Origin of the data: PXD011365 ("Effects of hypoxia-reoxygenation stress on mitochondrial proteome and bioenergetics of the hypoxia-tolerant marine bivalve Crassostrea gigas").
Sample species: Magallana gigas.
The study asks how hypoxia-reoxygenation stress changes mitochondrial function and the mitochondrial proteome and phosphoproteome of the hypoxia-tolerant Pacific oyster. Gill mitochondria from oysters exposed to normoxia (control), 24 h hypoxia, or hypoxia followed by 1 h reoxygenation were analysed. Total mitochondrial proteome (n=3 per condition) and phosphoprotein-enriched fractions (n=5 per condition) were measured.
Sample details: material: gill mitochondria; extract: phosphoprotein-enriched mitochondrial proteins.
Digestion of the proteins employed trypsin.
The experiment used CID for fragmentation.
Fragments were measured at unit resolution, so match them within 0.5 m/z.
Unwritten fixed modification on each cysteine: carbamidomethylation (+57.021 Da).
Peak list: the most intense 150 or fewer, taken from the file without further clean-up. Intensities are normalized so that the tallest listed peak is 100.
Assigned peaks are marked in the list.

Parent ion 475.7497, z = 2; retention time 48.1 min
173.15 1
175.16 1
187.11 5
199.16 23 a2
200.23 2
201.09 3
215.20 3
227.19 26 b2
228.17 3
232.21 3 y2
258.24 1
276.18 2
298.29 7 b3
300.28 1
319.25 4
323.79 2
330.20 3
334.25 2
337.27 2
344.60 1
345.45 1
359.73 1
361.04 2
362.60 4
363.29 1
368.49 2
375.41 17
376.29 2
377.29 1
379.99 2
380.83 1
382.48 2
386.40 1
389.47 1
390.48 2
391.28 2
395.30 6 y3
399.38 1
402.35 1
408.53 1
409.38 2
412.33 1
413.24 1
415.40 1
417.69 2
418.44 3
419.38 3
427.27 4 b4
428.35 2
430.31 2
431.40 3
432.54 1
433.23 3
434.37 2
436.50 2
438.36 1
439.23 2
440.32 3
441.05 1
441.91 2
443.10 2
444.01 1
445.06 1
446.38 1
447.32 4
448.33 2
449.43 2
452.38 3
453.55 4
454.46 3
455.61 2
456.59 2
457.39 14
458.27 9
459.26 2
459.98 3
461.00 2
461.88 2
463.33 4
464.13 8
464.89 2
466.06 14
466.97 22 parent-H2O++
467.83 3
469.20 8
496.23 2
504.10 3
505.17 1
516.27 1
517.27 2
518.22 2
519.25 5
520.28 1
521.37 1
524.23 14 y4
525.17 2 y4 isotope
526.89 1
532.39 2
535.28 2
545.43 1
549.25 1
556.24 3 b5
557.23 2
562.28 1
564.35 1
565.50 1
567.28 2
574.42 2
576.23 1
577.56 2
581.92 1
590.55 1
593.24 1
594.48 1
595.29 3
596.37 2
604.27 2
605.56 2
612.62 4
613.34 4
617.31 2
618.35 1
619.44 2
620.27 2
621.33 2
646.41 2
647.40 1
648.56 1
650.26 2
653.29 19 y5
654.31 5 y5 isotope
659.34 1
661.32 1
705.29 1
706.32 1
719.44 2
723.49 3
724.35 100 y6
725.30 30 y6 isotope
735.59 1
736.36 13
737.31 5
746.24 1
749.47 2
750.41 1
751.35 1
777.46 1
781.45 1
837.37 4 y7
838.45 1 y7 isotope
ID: LLAEEYGR - firm, 99%
Mods: none; Formula: C42H67N11O14; Precursor error: -2.2 ppm; Share of listed intensity explained: 45%; Bond coverage: 6 of 7; Precursor neutral mass: 949.485 Da